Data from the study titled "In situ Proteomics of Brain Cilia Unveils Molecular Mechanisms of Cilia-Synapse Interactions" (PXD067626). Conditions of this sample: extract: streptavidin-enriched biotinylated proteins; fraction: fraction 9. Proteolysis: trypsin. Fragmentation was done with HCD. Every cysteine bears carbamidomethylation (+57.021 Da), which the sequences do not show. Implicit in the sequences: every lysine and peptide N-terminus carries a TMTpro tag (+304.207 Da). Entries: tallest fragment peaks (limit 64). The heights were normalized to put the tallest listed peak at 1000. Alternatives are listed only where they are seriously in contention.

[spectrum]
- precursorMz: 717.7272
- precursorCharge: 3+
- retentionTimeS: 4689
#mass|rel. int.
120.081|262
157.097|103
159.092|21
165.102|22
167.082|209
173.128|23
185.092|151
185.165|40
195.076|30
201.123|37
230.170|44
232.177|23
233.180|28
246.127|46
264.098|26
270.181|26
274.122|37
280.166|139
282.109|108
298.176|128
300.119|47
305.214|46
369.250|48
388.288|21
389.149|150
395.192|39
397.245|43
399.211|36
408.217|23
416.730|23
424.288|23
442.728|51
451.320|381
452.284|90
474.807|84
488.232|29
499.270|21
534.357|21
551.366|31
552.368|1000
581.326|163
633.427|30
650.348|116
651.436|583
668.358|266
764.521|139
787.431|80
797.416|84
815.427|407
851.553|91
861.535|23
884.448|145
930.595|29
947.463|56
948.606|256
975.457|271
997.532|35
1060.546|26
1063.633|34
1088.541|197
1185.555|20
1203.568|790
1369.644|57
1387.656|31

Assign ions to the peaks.
imm(F)	120.081
internal-PS-CO	157.097
internal-PS-H2O	167.082
internal-SL-CO	173.128
internal-PS	185.092
internal-SL	201.123
internal-CL-CO	246.127
internal-CL	274.122
internal-PSL-H2O	280.166
internal-DPS-H2O	282.109
internal-PSL	298.176
internal-DPS	300.119
cleaved tag	305.214
internal-CLD	389.149
internal-PSLV	397.245
a1	424.288
y1	451.320
b1	452.284
y6^2+	474.807
y2-H2O	534.357
y2	552.368
b2	581.326
y3-H2O	633.427
b3-H2O	650.348
y3	651.436
b3	668.358
y4	764.521
a4	787.431
b4-H2O	797.416
b4	815.427
y5	851.553
y6-H2O	930.595
a5	947.463
y6	948.606
b5	975.457
a6	1060.546
y7	1063.633
b6	1088.541
b7-H2O	1185.555
b7	1203.568
b9-H2O	1369.644
b9	1387.656

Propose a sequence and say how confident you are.
FESFCLDPSLVTK (0.99)